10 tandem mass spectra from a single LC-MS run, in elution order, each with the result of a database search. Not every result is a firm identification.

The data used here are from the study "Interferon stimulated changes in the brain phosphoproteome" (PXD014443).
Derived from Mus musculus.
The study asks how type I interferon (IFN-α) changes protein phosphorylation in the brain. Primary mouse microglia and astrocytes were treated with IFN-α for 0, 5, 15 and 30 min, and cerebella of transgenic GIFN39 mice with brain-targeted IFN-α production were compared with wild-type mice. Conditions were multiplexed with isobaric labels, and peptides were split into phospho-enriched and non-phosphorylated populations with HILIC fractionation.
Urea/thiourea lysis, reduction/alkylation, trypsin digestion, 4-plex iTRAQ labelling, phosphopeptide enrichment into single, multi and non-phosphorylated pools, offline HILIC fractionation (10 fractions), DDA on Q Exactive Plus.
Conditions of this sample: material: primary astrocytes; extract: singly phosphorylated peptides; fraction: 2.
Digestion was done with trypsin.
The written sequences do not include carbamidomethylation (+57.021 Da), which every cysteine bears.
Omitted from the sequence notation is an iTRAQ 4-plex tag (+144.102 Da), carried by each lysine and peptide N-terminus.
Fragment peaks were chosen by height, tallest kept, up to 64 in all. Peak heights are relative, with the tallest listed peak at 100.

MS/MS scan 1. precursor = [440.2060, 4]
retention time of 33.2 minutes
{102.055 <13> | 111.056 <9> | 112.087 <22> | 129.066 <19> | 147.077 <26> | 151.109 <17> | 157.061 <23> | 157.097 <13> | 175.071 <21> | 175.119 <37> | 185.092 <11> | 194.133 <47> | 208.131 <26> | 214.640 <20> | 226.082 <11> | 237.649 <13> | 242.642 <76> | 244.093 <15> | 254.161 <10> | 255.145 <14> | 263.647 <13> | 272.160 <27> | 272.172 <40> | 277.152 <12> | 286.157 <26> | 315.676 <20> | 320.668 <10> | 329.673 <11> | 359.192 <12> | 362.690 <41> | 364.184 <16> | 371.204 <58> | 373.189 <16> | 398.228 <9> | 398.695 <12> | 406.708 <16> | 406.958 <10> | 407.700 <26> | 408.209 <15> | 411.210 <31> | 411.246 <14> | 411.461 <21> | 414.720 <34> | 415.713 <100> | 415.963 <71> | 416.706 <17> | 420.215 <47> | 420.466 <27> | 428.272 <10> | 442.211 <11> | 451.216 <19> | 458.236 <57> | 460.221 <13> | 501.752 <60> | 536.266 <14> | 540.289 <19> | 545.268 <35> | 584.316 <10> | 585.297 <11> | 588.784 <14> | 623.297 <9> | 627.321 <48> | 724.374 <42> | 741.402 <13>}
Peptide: RNS[Phospho]SSSSSPSERPR 0.90 / RNSS[Phospho]SSSSPSERPR 0.05
These differ only in where the modification sits.
Assignments (first sequence): y1 at 175.119 | y2 at 272.172 | y3 at 428.272 | y3^2+ at 214.640 | y6 at 741.402 | y6^2+ at 371.204 | y7^2+ at 414.720 | y8^2+ at 458.236 | y9^2+ at 501.752 | y10^2+ at 545.268 | y11^2+ at 588.784 | b1^2+ at 151.109 | b2^2+ at 208.131 | y2-H2O at 254.161 | y2-NH3 at 255.145 | y3-NH3 at 411.246 | y4-NH3 at 540.289 | y5-NH3 at 627.321 | y6-NH3 at 724.374 | y6-NH3^2+ at 362.690 | y10-H2O^2+ at 536.266 | y12-H3PO4^2+ at 623.297 | b2-NH3 at 398.228 | b3-H3PO4^2+ at 242.642 | b4-H3PO4^2+ at 286.157 | b5-H3PO4^2+ at 329.673 | b6-H3PO4^2+ at 373.189 | b7-H3PO4^2+ at 416.706 | b8-H3PO4^2+ at 460.221 | parent-H3PO4^4+ at 415.713 | int. SS-CO at 147.077 | int. SS-H2O at 157.061 | int. SP-CO at 157.097 | int. SS at 175.071 | int. SP at 185.092 | imm. E at 102.055 | imm. R-NH3 at 112.087 | parent-H3PO4^4+ iso1 at 415.963

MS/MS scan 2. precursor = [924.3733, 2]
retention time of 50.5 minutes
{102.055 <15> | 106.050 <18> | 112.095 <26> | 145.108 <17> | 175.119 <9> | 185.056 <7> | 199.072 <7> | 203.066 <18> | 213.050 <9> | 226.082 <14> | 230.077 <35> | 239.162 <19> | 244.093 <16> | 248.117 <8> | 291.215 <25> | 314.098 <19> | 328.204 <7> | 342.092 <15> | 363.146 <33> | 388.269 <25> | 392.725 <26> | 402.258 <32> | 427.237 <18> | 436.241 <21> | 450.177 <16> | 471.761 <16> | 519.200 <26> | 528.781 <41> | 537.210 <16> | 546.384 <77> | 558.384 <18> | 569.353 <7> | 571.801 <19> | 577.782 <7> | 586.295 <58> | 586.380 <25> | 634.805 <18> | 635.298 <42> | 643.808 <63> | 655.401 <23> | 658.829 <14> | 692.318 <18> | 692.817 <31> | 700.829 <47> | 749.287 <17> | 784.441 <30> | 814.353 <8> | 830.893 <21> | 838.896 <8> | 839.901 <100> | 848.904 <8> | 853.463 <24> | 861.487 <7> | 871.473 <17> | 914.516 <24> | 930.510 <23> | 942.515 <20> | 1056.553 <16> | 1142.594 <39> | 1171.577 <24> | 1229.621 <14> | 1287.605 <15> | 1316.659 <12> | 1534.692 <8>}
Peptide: TRLAS[Phospho]ESANDDNEDS 0.99
Assignments: y1 at 106.050 | b2 at 402.258 | b4 at 586.380 | b13^2+ at 814.353 | y2-H2O at 203.066 | b4-NH3 at 569.353 | b5-H3PO4 at 655.401 | b6-H3PO4 at 784.441 | b7-H3PO4 at 871.473 | b7-H3PO4^2+ at 436.241 | b8-H3PO4 at 942.515 | b8-H3PO4^2+ at 471.761 | b9-H3PO4 at 1056.553 | b9-H3PO4^2+ at 528.781 | b10-H3PO4 at 1171.577 | b10-H3PO4^2+ at 586.295 | b11-H3PO4^2+ at 643.808 | b12-H3PO4^2+ at 700.829 | a4 at 558.384 | imm. E at 102.055 | intact tag at 145.108

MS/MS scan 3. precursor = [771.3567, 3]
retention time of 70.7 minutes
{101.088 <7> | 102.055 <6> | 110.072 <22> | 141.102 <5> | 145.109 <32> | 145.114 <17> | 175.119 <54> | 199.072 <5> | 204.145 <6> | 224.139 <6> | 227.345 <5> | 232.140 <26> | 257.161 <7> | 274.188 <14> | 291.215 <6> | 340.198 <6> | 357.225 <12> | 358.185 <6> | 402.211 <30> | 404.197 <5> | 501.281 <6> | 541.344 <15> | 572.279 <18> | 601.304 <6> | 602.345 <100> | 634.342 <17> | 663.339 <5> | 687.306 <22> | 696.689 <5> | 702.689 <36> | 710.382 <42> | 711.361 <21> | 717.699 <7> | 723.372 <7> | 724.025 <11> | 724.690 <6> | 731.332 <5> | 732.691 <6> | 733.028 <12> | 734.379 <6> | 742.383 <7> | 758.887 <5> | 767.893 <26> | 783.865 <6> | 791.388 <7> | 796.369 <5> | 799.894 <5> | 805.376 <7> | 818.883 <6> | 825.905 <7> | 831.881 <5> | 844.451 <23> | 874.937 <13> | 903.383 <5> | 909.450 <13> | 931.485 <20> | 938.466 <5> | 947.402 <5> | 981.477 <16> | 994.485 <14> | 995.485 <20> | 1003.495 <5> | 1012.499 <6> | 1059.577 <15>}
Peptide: STS[Phospho]VDDTDKSSSEAIM[Oxidation]VR 0.55 / ST[Phospho]SVDDTDKSSSEAIM[Oxidation]VR 0.40
These differ only in where the modification sits.
Assignments (first sequence): y1 at 175.119 | y2 at 274.188 | y6 at 734.379 | y9 at 995.485 | y10^2+ at 634.342 | y12^2+ at 742.383 | y13^2+ at 799.894 | b1 at 232.140 | y2-NH3 at 257.161 | y3-CH4SO at 357.225 | y3-NH3 at 404.197 | y5-CH4SO at 541.344 | y8-CH4SO at 844.451 | y9-CH4SO at 931.485 | y10-CH4SO^2+ at 602.345 | y12-CH4SO^2+ at 710.382 | y13-CH4SO^2+ at 767.893 | y13-NH3^2+ at 791.388 | b3-H3PO4 at 402.211 | b4-H3PO4 at 501.281 | b6-H3PO4 at 731.332 | b8-H3PO4 at 947.402 | b13-H3PO4^2+ at 805.376 | a1 at 204.145 | imm. E at 102.055 | intact tag at 145.109

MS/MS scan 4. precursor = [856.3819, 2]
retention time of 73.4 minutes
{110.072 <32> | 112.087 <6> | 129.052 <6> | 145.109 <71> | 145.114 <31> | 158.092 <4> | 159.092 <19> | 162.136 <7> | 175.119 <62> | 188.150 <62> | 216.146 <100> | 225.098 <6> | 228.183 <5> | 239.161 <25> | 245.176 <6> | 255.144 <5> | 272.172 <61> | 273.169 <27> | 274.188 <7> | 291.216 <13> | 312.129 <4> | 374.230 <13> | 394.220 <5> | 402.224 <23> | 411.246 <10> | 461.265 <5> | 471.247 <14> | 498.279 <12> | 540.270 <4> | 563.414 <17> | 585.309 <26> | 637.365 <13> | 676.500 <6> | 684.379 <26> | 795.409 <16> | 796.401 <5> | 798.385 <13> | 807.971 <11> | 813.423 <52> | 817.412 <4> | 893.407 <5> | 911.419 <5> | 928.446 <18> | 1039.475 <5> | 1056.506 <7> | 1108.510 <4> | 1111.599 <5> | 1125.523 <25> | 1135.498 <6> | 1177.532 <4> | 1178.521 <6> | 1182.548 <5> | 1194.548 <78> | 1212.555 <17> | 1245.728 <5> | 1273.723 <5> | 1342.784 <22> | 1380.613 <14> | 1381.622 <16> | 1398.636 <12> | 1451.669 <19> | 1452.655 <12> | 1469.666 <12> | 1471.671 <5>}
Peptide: AWSS[Phospho]QDEVSSHVR 0.60 / AWS[Phospho]SQDEVSSHVR 0.40
These differ only in where the modification sits.
Assignments (first sequence): y1 at 175.119 | y2 at 274.188 | y3 at 411.246 | y4 at 498.279 | y5 at 585.309 | y6 at 684.379 | y7 at 813.423 | y8 at 928.446 | y9 at 1056.506 | b1 at 216.146 | b2 at 402.224 | y1-NH3 at 158.092 | y3-NH3 at 394.220 | y7-H2O at 795.409 | y7-NH3 at 796.401 | y8-NH3 at 911.419 | y9-NH3 at 1039.475 | y10-H3PO4 at 1125.523 | y11-H3PO4 at 1212.555 | y12-H3PO4 at 1398.636 | b3-H2O at 471.247 | a1 at 188.150 | a2 at 374.230 | a3 at 461.265 | int. SH at 225.098 | int. SSH at 312.129 | imm. H at 110.072 | imm. R-NH3 at 112.087 | imm. W at 159.092 | intact tag at 145.109

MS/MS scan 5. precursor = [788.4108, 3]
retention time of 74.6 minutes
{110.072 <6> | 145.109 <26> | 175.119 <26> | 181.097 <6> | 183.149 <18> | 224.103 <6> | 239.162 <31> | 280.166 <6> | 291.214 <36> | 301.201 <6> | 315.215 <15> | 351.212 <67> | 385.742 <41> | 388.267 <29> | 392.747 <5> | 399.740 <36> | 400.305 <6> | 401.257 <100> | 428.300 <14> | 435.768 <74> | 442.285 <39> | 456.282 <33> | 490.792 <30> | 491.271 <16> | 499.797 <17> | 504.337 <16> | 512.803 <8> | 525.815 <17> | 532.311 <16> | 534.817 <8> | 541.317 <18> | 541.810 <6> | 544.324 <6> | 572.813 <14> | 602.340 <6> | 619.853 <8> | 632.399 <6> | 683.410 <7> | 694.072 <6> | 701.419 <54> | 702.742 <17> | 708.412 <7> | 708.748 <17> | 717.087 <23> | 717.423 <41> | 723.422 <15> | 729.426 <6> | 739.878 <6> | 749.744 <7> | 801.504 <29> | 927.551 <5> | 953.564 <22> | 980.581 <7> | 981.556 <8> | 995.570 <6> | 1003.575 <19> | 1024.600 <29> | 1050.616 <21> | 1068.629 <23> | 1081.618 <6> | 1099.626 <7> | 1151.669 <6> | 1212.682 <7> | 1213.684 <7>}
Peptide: SKQS[Phospho]PISTPTS[Phospho]PGSLRK 0.95
Assignments: y1 at 291.214 | y6 at 801.504 | y6^2+ at 401.257 | b2 at 504.337 | b3 at 632.399 | y4-H2O^2+ at 315.215 | y6-NH3^2+ at 392.747 | y7-H3PO4^2+ at 435.768 | y9-H3PO4 at 1068.629 | y9-H3PO4^2+ at 534.817 | b4-H3PO4 at 701.419 | b4-H3PO4^2+ at 351.212 | b5-H3PO4^2+ at 399.740 | b6-H3PO4^2+ at 456.282 | b7-H3PO4^2+ at 499.797 | b8-H3PO4 at 1099.626 | intact tag at 145.109

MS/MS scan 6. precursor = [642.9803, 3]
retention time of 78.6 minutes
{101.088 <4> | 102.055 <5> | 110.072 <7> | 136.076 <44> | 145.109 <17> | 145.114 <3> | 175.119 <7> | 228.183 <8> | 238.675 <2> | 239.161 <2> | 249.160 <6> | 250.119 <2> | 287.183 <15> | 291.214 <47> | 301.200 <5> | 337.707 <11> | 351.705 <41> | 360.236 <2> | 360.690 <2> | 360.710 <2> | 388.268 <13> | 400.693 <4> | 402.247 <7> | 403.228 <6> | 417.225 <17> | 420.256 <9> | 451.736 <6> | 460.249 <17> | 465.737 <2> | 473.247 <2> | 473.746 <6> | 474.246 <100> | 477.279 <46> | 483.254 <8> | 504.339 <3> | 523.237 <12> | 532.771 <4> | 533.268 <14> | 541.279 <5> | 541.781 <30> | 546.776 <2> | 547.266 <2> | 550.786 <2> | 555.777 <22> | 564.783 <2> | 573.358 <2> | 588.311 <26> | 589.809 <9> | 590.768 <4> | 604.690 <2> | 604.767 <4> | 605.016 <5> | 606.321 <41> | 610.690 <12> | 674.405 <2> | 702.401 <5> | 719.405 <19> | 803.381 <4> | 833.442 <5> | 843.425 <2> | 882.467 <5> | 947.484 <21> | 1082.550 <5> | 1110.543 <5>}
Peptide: SKS[Phospho]EMNYIEGEK 0.90 / S[Phospho]KSEMNYIEGEK 0.05
These differ only in where the modification sits.
Assignments (first sequence): y1 at 291.214 | y2 at 420.256 | y3 at 477.279 | y4 at 606.321 | y5 at 719.405 | y6 at 882.467 | b2 at 504.339 | b4^2+ at 400.693 | b6^2+ at 523.237 | b7^2+ at 604.767 | y2-H2O at 402.247 | y2-NH3 at 403.228 | y3-NH3 at 460.249 | y4-H2O at 588.311 | b3-H3PO4 at 573.358 | b3-H3PO4^2+ at 287.183 | b4-H3PO4 at 702.401 | b4-H3PO4^2+ at 351.705 | b5-H3PO4 at 833.442 | b5-H3PO4^2+ at 417.225 | b6-H3PO4 at 947.484 | b6-H3PO4^2+ at 474.246 | b7-H3PO4 at 1110.543 | b7-H3PO4^2+ at 555.777 | imm. E at 102.055 | imm. Y at 136.076 | intact tag at 145.109

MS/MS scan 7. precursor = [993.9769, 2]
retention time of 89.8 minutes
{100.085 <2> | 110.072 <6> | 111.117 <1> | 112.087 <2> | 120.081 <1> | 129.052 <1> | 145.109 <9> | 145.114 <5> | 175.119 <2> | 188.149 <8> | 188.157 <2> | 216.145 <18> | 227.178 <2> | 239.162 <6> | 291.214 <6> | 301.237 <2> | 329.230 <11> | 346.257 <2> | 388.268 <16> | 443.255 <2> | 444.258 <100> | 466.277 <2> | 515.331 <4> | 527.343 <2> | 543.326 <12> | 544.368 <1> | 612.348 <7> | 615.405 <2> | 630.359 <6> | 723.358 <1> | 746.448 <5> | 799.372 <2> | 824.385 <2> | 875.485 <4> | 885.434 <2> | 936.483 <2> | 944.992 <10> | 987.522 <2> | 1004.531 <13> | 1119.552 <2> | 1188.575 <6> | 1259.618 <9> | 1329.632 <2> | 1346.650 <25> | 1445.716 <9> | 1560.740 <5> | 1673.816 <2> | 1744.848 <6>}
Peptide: ALDVSAS[Phospho]DEEMARPK 0.99
Assignments: y1 at 291.214 | y2 at 388.268 | y3 at 544.368 | y4 at 615.405 | y5 at 746.448 | y6 at 875.485 | y7 at 1004.531 | y8 at 1119.552 | b1 at 216.145 | b2 at 329.230 | b3 at 444.258 | b4 at 543.326 | b5 at 630.359 | y3-NH3 at 527.343 | y9-H3PO4 at 1188.575 | y10-H3PO4 at 1259.618 | y11-H3PO4 at 1346.650 | y12-H3PO4 at 1445.716 | y12-H3PO4^2+ at 723.358 | y13-H3PO4 at 1560.740 | y14-H3PO4 at 1673.816 | b5-H2O at 612.348 | b8-H3PO4 at 885.434 | a1 at 188.149 | a2 at 301.237 | a4 at 515.331 | parent-H3PO4^2+ at 944.992 | imm. R-NH3 at 112.087 | intact tag at 145.109

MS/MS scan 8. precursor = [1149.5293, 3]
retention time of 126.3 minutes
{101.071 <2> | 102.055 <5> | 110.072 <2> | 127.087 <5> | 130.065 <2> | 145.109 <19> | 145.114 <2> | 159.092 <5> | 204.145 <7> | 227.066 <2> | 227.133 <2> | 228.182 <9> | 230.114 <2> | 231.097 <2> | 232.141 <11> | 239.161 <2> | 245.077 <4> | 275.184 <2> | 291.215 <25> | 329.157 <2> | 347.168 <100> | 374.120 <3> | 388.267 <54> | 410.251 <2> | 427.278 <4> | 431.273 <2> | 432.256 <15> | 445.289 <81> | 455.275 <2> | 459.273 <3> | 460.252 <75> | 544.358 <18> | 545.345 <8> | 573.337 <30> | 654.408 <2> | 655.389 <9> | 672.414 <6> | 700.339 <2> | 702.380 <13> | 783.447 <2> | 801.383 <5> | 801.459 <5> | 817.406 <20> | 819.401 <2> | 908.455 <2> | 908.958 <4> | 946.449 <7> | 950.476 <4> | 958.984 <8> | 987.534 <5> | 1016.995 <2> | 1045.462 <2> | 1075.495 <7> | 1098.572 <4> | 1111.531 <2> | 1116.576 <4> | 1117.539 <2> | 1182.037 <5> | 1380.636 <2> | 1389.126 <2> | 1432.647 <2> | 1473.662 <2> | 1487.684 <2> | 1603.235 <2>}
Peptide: SDLIEDEELEDTGKGS[Phospho]EDEWEQVGPK 0.90 / SDLIEDEELEDT[Phospho]GKGSEDEWEQVGPK 0.10
These differ only in where the modification sits.
Assignments (first sequence): y1 at 291.215 | y2 at 388.267 | y3 at 445.289 | y4 at 544.358 | y5 at 672.414 | y6 at 801.459 | y7 at 987.534 | y8 at 1116.576 | b1 at 232.141 | b2 at 347.168 | b3 at 460.252 | b4 at 573.337 | b5 at 702.380 | b6 at 817.406 | b7 at 946.449 | b8 at 1075.495 | b11 at 1432.647 | y3-H2O at 427.278 | y5-NH3 at 655.389 | y6-H2O at 783.447 | y8-H2O at 1098.572 | y14-H3PO4^2+ at 908.455 | y15-H3PO4^2+ at 958.984 | b2-H2O at 329.157 | a1 at 204.145 | a3 at 432.256 | a4 at 545.345 | int. ED-H2O at 227.066 | int. ED at 245.077 | int. EDE at 374.120 | int. TGK at 431.273 | imm. Q at 101.071 | imm. E at 102.055 | imm. W at 159.092 | intact tag at 145.109

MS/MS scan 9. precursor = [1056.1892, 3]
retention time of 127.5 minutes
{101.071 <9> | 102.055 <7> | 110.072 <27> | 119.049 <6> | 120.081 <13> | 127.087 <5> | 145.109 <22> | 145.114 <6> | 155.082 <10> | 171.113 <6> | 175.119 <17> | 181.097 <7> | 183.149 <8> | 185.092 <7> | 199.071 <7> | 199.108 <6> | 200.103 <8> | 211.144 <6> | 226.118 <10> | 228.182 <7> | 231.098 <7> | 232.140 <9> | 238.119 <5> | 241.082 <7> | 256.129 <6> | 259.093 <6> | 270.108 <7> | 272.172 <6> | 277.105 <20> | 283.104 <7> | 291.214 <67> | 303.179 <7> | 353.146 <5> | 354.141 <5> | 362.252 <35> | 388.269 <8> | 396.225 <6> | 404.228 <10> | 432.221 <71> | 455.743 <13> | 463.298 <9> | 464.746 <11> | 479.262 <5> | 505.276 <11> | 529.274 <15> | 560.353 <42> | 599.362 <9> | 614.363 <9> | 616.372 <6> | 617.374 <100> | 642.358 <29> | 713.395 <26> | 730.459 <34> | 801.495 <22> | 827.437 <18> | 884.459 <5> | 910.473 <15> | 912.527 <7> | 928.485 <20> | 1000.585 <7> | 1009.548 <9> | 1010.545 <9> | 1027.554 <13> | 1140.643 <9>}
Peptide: SAEPLANTVLAS[Phospho]ETEEEGNAQALGPTAK 0.75 / SAEPLANTVLASET[Phospho]EEEGNAQALGPTAK 0.25
These differ only in where the modification sits.
Assignments (first sequence): y1 at 291.214 | y2 at 362.252 | y3 at 463.298 | y4 at 560.353 | y5 at 617.374 | y6 at 730.459 | y7 at 801.495 | y9 at 1000.585 | b1 at 232.140 | b2 at 303.179 | b3 at 432.221 | b4 at 529.274 | b5 at 642.358 | b6 at 713.395 | b7 at 827.437 | b8 at 928.485 | b9 at 1027.554 | b10 at 1140.643 | y5-H2O at 599.362 | y8-NH3 at 912.527 | b8-H2O at 910.473 | b9-H2O at 1009.548 | a3 at 404.228 | a5 at 614.363 | int. GP-CO at 127.087 | int. GP at 155.082 | int. LG at 171.113 | int. PT-H2O at 181.097 | int. PL-CO at 183.149 | int. PT at 199.108 | int. AQ at 200.103 | int. PL at 211.144 | int. ET at 231.098 | int. GPT-H2O at 238.119 | int. EE-H2O at 241.082 | int. GPT at 256.129 | int. EE at 259.093 | int. PLAN at 396.225 | imm. Q at 101.071 | imm. E at 102.055 | intact tag at 145.109 | b9-H2O iso1 at 1010.545

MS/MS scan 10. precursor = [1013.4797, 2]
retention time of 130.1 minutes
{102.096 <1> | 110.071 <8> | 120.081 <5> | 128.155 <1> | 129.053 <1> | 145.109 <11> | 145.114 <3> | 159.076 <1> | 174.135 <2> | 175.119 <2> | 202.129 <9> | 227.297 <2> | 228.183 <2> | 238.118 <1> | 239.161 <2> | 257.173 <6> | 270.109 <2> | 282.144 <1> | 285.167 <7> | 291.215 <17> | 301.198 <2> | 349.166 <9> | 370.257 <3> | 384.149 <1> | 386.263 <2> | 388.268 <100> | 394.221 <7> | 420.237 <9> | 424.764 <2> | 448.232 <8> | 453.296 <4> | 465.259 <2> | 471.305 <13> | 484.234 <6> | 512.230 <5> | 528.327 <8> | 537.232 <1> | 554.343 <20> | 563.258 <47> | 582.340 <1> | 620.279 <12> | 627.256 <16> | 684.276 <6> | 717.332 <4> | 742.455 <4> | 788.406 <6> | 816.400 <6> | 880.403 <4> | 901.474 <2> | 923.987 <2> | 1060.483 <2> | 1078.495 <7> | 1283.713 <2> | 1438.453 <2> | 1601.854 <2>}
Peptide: GM[Oxidation]YDGPVFDLTTT[Phospho]PK 0.95
Assignments: y1 at 291.215 | y2 at 388.268 | b1 at 202.129 | b2 at 349.166 | b3 at 512.230 | b4 at 627.256 | b5 at 684.276 | b7 at 880.403 | y2-H2O at 370.257 | y3-H3PO4 at 471.305 | b2-CH4SO at 285.167 | b3-CH4SO at 448.232 | b4-CH4SO at 563.258 | b5-CH4SO at 620.279 | b6-CH4SO at 717.332 | b7-CH4SO at 816.400 | b9-CH4SO at 1078.495 | a1 at 174.135 | a3 at 484.234 | int. DGP at 270.109 | imm. F at 120.081 | intact tag at 145.109